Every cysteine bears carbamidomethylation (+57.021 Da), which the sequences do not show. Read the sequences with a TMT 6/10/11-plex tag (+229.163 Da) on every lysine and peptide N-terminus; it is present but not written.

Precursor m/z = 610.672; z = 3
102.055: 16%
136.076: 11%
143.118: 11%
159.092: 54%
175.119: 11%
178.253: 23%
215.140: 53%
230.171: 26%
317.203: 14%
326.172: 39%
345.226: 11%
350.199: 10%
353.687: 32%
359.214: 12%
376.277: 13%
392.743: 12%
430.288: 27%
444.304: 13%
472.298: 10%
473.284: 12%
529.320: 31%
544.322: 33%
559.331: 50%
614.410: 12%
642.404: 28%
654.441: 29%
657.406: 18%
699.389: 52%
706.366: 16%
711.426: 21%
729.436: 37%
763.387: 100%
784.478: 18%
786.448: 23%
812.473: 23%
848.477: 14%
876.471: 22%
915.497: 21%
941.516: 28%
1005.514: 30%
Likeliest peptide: ELGLSWEEIAQGLR, 99%
Molecular formula: C79[13C]4H133N20[15N]O25; Share of listed intensity explained: 36%; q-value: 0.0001; Observed mass: 1828.994 Da
Marked peaks:
102.055: 16% = imm E
136.076: 11% = n/a
143.118: 11% = n/a
159.092: 54% = imm W
175.119: 11% = y1
178.253: 23% = n/a
215.140: 53% = n/a
230.171: 26% = tag ion
317.203: 14% = n/a
326.172: 39% = n/a
345.226: 11% = y3
350.199: 10% = n/a
353.687: 32% = n/a
359.214: 12% = b1
376.277: 13% = n/a
392.743: 12% = n/a
430.288: 27% = n/a
444.304: 13% = a2
472.298: 10% = b2
473.284: 12% = y4
529.320: 31% = b3
544.322: 33% = y5
559.331: 50% = n/a
614.410: 12% = a4
642.404: 28% = b4
654.441: 29% = n/a
657.406: 18% = y6
699.389: 52% = n/a
706.366: 16% = n/a
711.426: 21% = b5-H2O
729.436: 37% = b5
763.387: 100% = n/a
784.478: 18% = n/a
786.448: 23% = y7
812.473: 23% = n/a
848.477: 14% = n/a
876.471: 22% = n/a
915.497: 21% = n/a
941.516: 28% = n/a
1005.514: 30% = n/a

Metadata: Taxonomy: Desulfitobacterium hafniense DCB-2. Sample details: strain: DCB-2; material: cells; extract: OFF-Gel peptide fraction; fraction: 01. For digestion, trypsin was used. Instrument: Orbitrap Fusion Lumos, HCD.